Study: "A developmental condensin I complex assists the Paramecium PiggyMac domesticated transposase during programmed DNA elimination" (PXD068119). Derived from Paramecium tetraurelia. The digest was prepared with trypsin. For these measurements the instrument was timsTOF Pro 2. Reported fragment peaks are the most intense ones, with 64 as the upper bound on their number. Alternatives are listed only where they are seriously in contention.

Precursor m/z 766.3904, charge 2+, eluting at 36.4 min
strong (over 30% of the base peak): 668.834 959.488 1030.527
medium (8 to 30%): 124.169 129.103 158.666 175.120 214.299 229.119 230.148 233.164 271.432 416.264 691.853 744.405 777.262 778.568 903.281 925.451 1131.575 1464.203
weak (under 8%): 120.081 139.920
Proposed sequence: IDATTASQNDVLQR
ID confidence: 99%
Modified residues: none | Calculated monoisotopic mass: 1530.7638 Da | Precursor error: +1.6 ppm | Share of listed intensity explained: 51% | Precursor neutral mass: 1530.766 Da
Peak labels: 175.120 = y1; 229.119 = b2; 416.264 = y3; 744.405 = y6; 959.488 = y8; 1030.527 = y9; 1131.575 = y10